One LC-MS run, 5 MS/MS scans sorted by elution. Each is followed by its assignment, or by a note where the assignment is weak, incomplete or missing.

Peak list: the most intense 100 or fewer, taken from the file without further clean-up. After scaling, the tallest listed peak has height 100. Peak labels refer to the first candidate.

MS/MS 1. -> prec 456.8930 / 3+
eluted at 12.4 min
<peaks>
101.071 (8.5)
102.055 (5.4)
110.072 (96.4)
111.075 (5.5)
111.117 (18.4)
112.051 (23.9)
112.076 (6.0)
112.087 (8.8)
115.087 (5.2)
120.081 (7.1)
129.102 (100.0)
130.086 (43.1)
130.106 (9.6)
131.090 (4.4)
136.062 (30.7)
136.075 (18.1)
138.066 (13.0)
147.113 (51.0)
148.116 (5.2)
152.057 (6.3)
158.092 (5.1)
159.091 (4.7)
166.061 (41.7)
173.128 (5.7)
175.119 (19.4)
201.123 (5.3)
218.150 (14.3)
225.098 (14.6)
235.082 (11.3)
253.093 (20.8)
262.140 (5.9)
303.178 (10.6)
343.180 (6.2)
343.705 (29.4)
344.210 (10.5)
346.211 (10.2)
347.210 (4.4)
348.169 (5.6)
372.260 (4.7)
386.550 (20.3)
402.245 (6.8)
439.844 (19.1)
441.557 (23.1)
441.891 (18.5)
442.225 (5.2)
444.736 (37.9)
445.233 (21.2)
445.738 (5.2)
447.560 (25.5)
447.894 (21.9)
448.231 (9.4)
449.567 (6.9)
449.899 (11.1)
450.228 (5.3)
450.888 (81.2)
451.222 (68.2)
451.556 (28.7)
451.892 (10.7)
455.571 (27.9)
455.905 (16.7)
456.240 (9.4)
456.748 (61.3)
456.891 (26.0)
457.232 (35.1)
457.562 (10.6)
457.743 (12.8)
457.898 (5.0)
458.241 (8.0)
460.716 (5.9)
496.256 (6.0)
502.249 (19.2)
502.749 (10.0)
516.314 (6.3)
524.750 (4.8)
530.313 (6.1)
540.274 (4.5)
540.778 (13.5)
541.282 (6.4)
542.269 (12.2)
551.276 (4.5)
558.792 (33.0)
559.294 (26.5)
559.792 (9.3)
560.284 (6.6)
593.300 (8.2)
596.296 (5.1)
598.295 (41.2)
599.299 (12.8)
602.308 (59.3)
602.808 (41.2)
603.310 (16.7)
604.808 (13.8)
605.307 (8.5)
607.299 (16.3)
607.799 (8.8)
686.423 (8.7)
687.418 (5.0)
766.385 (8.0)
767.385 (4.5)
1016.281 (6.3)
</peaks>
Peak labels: 101.07 -> imm Q, 110.07 -> imm H, 111.08 -> imm H isotope, 112.09 -> imm R-NH3, 138.07 -> a1, 158.09 -> y1-NH3, 166.06 -> b1, 173.13 -> internal SL-CO, 175.12 -> y1, 201.12 -> internal SL, 225.10 -> a2, 235.08 -> b2-H2O, 253.09 -> b2, 303.18 -> y3, 343.71 -> y6^2+, 344.21 -> y6^2+ isotope, 348.17 -> b3-H2O, 402.25 -> y4, 444.74 -> y8^2+, 450.89 -> precursor-H2O^3+, 451.22 -> precursor-H2O^3+ isotope, 451.56 -> precursor-H2O^3+ 2nd isotope, 451.89 -> precursor-H2O^3+ 3rd isotope, 456.89 -> precursor^3+, 502.25 -> y9^2+, 502.75 -> y9^2+ isotope, 558.79 -> y10^2+, 559.29 -> y10^2+ isotope, 559.79 -> y10^2+ 2nd isotope, 593.30 -> y11-H2O^2+, 602.31 -> y11^2+, 602.81 -> y11^2+ isotope, 603.31 -> y11^2+ 2nd isotope
Candidates, best first:
#1 [Formyl]-HSLDSDRQVAGR, 0.85
PTMs: formylation on the N-terminus; Precursor mass error: +2.2 ppm; Protein's organism: Caulobacter vibrioides

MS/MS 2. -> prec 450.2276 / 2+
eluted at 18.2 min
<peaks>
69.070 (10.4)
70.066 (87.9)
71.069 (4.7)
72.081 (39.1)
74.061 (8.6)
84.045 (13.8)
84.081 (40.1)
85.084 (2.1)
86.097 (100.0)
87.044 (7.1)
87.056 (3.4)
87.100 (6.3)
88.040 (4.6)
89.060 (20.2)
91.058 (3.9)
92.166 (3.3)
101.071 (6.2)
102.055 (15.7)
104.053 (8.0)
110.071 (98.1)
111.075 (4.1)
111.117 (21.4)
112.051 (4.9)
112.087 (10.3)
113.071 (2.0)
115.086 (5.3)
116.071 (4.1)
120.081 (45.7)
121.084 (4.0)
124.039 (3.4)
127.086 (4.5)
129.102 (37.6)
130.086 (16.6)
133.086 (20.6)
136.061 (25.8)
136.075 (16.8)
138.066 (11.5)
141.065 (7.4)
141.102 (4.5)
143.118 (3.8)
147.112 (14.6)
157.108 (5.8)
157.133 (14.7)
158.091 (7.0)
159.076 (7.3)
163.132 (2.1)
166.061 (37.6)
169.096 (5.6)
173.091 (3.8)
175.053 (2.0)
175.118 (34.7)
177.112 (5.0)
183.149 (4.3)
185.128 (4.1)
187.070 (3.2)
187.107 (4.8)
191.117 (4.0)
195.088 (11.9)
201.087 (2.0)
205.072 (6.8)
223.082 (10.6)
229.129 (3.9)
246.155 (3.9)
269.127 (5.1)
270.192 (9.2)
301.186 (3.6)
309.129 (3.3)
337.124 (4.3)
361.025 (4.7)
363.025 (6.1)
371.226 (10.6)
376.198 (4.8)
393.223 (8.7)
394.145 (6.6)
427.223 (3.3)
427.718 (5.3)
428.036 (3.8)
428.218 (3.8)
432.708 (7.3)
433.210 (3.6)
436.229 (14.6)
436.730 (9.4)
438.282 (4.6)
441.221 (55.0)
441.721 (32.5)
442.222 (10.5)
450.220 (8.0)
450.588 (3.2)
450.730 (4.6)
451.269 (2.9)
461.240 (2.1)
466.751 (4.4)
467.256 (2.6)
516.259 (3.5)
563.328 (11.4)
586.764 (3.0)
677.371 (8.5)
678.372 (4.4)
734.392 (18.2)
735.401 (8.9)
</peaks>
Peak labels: 86.10 -> imm L/I, 87.06 -> imm N, 87.10 -> imm L/I isotope, 110.07 -> imm H, 111.08 -> imm H isotope, 112.09 -> imm R-NH3, 120.08 -> imm F, 121.08 -> imm F isotope, 138.07 -> a1, 157.11 -> y1-H2O, 158.09 -> y1-NH3, 166.06 -> b1, 175.12 -> y1, 195.09 -> a2, 205.07 -> b2-H2O, 223.08 -> b2, 229.13 -> y2-NH3, 246.16 -> y2, 309.13 -> a3, 337.12 -> b3, 376.20 -> y3-NH3, 393.22 -> y3, 394.15 -> b4, 441.22 -> precursor-H2O^2+, 441.72 -> precursor-H2O^2+ isotope, 442.22 -> precursor-H2O^2+ 2nd isotope, 563.33 -> y5, 677.37 -> y6, 678.37 -> y6 isotope, 734.39 -> y7, 735.40 -> y7 isotope
Candidates, best first:
#1 [Formyl]-HGNGIFAR, 0.90
PTMs: formylation on the N-terminus; Precursor mass error: -0.3 ppm; Protein's organism: Caulobacter vibrioides

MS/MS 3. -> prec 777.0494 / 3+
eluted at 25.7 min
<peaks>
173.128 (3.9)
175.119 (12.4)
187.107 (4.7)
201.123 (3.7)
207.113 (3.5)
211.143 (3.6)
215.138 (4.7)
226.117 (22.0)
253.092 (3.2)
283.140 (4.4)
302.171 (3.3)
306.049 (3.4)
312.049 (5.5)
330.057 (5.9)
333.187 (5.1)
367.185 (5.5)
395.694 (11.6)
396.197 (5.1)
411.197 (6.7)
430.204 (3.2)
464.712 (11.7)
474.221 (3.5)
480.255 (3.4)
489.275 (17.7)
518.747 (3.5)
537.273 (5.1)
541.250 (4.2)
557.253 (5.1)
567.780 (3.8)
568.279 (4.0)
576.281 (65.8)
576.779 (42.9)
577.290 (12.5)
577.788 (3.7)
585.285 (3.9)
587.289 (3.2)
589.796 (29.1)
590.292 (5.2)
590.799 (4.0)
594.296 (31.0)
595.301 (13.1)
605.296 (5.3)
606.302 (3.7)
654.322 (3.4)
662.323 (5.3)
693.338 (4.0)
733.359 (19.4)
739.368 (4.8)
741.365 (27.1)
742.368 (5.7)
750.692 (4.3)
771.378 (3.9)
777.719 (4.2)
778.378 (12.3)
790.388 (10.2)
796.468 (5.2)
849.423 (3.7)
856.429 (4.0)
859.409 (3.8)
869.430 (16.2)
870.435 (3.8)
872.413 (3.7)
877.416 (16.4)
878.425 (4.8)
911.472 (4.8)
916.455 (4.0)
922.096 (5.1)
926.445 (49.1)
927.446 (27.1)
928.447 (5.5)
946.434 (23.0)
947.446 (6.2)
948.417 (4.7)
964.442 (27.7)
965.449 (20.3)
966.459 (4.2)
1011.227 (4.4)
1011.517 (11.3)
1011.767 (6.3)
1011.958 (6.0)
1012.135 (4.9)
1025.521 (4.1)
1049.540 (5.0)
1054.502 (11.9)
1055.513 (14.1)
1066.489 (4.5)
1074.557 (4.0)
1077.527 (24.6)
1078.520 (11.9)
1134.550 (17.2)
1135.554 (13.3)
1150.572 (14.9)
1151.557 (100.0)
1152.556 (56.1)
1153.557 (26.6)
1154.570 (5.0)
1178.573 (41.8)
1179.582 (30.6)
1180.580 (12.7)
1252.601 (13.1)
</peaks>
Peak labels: 173.13 -> internal LS-CO, 175.12 -> y1, 201.12 -> internal LS, 215.14 -> internal LT, 226.12 -> internal PQ, 283.14 -> internal PQG, 302.17 -> internal SLT, 333.19 -> y3, 367.19 -> b7^2+, 395.69 -> b8^2+, 396.20 -> b8^2+ isotope, 411.20 -> internal PQGQ, 430.20 -> b9-H2O^2+, 480.26 -> y4, 518.75 -> y10-H2O^2+, 537.27 -> y5, 576.28 -> y11^2+, 576.78 -> y11^2+ isotope, 587.29 -> b5-H2O, 589.80 -> b12^2+, 594.30 -> y6, 595.30 -> y6 isotope, 605.30 -> b5, 606.30 -> b5 isotope, 662.32 -> b6, 693.34 -> b14-H2O^2+, 733.36 -> b7, 741.37 -> y7, 742.37 -> y7 isotope, 771.38 -> precursor-NH3^3+, 790.39 -> b8, 849.42 -> a9, 859.41 -> b9-H2O, 869.43 -> y8, 870.44 -> y8 isotope, 877.42 -> b9, 878.43 -> b9 isotope, 926.45 -> y9, 927.45 -> y9 isotope, 928.45 -> y9 2nd isotope, 946.43 -> b10-H2O, 964.44 -> b10, 965.45 -> b10 isotope, 966.46 -> b10 2nd isotope, 1049.54 -> a11, 1054.50 -> y10, 1055.51 -> y10 isotope, 1077.53 -> b11, 1151.56 -> y11, 1152.56 -> y11 isotope, 1153.56 -> y11 2nd isotope, 1154.57 -> y11 3rd isotope, 1178.57 -> b12, 1179.58 -> b12 isotope, 1180.58 -> b12 2nd isotope, 1252.60 -> y12
Candidates, best first:
#1 [Formyl]-RGLSYGAGSSLTPQGQFGGFSAR, 0.85
PTMs: formylation on the N-terminus; Precursor mass error: +0.7 ppm; Protein's organism: Caulobacter vibrioides

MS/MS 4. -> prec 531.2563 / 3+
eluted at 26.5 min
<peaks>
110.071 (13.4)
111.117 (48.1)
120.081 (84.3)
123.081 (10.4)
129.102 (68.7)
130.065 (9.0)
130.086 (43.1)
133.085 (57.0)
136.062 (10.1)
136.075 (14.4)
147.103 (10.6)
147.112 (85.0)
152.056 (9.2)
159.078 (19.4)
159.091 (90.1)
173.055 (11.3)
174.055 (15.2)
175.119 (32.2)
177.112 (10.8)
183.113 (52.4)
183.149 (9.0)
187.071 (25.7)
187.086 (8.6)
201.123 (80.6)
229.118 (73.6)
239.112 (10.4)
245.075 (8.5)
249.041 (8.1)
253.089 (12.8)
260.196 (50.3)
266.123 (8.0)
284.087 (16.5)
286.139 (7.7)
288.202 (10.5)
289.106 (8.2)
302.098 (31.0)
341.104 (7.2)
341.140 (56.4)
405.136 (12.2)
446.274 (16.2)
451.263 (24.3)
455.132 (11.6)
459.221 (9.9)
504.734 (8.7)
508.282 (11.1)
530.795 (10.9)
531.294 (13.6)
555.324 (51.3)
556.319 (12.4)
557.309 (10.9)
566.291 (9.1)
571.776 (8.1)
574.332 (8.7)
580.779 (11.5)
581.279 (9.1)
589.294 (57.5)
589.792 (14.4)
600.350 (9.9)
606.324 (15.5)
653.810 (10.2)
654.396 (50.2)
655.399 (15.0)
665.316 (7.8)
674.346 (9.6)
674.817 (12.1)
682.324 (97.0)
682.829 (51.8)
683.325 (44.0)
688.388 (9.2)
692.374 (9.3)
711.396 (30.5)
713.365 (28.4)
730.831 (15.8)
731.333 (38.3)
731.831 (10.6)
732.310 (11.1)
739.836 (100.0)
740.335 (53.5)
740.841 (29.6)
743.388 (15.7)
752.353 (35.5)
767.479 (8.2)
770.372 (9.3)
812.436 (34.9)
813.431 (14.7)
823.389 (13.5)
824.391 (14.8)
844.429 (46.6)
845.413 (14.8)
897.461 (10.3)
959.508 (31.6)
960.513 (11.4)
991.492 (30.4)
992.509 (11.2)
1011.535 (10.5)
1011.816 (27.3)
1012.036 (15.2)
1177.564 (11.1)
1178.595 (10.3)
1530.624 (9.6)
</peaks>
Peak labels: 110.07 -> imm H, 120.08 -> imm F, 129.10 -> y1-H2O, 130.09 -> y1-NH3, 147.11 -> y1, 159.08 -> internal GE-CO, 159.09 -> imm W, 173.06 -> internal DG, 187.07 -> internal GE, 201.12 -> a2, 229.12 -> b2, 239.11 -> internal TH, 260.20 -> y2, 266.12 -> internal HQ, 284.09 -> internal DGE-H2O, 286.14 -> b3, 302.10 -> internal DGE, 405.14 -> internal GEW[Dioxidation], 446.27 -> y3, 556.32 -> y4-H2O, 557.31 -> y4-NH3, 574.33 -> y4, 580.78 -> y8-NH3^2+, 581.28 -> y8-NH3^2+ isotope, 589.29 -> y8^2+, 589.79 -> y8^2+ isotope, 653.81 -> y9^2+, 682.32 -> y10^2+, 682.83 -> y10^2+ isotope, 683.33 -> y10^2+ 2nd isotope, 711.40 -> y5, 730.83 -> y11-H2O^2+, 739.84 -> y11^2+, 740.34 -> y11^2+ isotope, 740.84 -> y11^2+ 2nd isotope, 812.44 -> y6, 959.51 -> y7, 960.51 -> y7 isotope, 1177.56 -> y8
Candidates, best first:
#1 IDGEW[Dioxidation]FTHQWLK, 0.80

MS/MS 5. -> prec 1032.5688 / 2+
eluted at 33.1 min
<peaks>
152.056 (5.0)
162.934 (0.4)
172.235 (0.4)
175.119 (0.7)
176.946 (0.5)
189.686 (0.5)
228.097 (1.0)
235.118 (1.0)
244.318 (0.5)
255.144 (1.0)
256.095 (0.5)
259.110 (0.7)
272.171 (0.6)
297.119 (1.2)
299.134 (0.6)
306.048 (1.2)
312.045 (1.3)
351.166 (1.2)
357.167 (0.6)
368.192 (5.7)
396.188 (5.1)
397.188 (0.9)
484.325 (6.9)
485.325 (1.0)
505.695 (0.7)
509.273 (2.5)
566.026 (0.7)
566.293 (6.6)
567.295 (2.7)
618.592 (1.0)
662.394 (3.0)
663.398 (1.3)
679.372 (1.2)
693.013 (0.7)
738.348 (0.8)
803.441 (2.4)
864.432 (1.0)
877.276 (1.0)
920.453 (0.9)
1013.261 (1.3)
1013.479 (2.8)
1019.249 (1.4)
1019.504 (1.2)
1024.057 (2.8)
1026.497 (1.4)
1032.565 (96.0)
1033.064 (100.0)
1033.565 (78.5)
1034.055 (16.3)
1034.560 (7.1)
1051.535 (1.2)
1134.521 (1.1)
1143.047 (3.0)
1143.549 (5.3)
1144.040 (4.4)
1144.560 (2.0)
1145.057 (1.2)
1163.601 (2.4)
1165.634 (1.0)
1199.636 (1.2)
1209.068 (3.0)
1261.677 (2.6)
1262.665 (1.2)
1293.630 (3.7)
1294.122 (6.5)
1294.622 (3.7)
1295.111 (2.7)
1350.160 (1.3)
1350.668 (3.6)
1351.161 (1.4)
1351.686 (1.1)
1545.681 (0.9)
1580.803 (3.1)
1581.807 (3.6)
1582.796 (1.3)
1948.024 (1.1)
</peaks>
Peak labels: 175.12 -> y1, 228.10 -> b2, 255.14 -> y2-NH3, 272.17 -> y2, 299.13 -> b3, 368.19 -> a4, 396.19 -> b4, 397.19 -> b4 isotope, 484.33 -> y4, 485.33 -> y4 isotope, 803.44 -> y7, 1024.06 -> precursor-NH3^2+, 1032.57 -> precursor^2+, 1033.06 -> precursor^2+ isotope, 1033.57 -> precursor^2+ 2nd isotope, 1199.64 -> y11, 1261.68 -> b12, 1580.80 -> b15, 1581.81 -> b15 isotope
Candidates, best first:
#1 [Formyl]-AQAPSLRIPGLEGFDIVPR, 0.40

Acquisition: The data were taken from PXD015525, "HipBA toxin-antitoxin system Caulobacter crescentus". Taxonomy: Caulobacter vibrioides NA1000. Cells lysed by pressure disruption, TCA/acetone protein precipitation, Lys-C/trypsin digestion, SCX fractionation, Fe-IMAC phosphopeptide enrichment; nano-LC C18 reversed phase, Q Exactive data-dependent MS/MS, positive mode. Protein cleavage by trypsin. The instrument in this experiment was Q Exactive; ions were fragmented by HCD.